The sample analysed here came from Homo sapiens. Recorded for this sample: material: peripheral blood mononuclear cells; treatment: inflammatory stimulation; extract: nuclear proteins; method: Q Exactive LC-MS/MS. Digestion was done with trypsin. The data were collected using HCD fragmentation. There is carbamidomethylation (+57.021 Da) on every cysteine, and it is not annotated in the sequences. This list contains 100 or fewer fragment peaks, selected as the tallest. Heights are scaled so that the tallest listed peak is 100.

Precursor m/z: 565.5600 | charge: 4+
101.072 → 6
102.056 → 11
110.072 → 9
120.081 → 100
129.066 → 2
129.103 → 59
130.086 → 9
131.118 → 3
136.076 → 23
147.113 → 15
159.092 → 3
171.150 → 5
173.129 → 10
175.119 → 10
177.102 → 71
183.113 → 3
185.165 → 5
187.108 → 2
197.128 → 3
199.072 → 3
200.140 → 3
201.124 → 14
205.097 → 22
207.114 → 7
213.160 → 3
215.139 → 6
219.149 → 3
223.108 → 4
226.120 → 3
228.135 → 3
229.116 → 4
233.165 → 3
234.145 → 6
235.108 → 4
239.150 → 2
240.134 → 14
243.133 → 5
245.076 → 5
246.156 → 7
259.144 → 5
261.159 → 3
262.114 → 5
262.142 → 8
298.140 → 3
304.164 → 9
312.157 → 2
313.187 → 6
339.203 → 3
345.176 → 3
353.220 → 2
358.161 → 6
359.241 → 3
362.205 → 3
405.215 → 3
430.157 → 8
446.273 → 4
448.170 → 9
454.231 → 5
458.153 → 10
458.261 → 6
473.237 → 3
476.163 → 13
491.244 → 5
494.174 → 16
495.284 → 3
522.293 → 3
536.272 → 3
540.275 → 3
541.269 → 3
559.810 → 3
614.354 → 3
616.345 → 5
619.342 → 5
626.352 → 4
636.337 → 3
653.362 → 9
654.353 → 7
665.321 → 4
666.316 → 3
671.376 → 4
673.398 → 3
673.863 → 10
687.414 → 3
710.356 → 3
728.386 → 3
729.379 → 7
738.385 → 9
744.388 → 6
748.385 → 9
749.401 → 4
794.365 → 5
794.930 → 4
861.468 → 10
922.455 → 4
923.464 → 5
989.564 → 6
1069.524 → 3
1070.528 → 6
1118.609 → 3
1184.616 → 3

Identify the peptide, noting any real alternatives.
QKVDSLLEN[Deamidated]LEKIEKEQSK, probability 99%

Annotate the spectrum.
y(1) at 147.113, y(2) at 234.145, y(3) at 362.205, y(4) at 491.244, y(5) at 619.342, y(6) at 748.385, y(7) at 861.468, y(8) at 989.564, y(8)(2+) at 495.284, y(9) at 1118.609, y(9)(2+) at 559.810, y(10)(2+) at 616.345, y(11)(2+) at 673.863, y(12)(2+) at 738.385, y(13)(2+) at 794.930, b(6) at 671.376, y(1)-18 at 129.103, y(1)-17 at 130.086, y(3)-17 at 345.176, y(4)-18 at 473.237, y(12)-18(2+) at 729.379, b(2)-18 at 239.150, b(2)-17 at 240.134, b(2)-18(2+) at 120.081, b(3)-17 at 339.203, b(4)-17 at 454.231, b(5)-18 at 540.275, b(6)-18 at 653.362, b(6)-17 at 654.353, a(1) at 101.072, internal LEN[Deamidated] at 358.161, immonium E at 102.056

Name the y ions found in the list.
y1, y2, y3, y4, y5, y6, y7, y8, y9, y10, y11, y12 and y13.

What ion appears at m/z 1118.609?
Ion y(9) is the peak at m/z 1118.609: the last 9 residues (EKIEKEQSK), charge 1+.

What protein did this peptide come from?
Heterogeneous nuclear ribonucleoprotein C-like 1 (HNRNPCL1, O60812), residues 192 to 210 (other genes whose proteins hold it: 2).

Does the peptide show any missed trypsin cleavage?
The peptide has 3, after K2, K12 and K15.